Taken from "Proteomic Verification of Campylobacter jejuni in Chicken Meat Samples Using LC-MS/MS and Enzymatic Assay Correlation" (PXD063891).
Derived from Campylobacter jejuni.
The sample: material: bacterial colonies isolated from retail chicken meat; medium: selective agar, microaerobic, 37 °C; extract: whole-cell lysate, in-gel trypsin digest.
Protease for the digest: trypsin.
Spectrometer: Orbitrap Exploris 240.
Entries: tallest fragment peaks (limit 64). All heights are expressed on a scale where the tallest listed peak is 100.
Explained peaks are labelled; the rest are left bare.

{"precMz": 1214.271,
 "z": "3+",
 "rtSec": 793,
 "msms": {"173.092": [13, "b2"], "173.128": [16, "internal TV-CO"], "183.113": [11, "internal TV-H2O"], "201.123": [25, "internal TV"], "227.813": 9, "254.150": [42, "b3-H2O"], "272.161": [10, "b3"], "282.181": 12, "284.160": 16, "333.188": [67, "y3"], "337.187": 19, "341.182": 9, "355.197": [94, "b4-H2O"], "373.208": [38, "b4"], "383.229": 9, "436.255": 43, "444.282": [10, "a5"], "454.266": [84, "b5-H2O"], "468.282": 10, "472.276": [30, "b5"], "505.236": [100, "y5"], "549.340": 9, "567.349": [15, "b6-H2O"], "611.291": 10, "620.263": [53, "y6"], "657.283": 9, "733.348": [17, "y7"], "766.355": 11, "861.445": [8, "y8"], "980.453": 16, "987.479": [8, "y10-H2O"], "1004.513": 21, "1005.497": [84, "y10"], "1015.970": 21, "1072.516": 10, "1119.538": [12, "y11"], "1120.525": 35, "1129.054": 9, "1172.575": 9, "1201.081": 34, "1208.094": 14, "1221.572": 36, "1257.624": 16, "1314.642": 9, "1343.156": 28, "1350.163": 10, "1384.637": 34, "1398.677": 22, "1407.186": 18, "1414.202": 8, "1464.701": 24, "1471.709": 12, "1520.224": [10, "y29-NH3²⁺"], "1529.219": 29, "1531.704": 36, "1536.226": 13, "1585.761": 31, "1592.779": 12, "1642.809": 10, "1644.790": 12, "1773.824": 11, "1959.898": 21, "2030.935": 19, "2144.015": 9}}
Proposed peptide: ATVTVIEDQGNLGSLLAGEEIFYTNGSKLN(deam)GDTGR (strong)
Modifications: deamidation on N30
Theoretical neutral mass: 3639.7904 Da
Share of listed intensity explained: 50%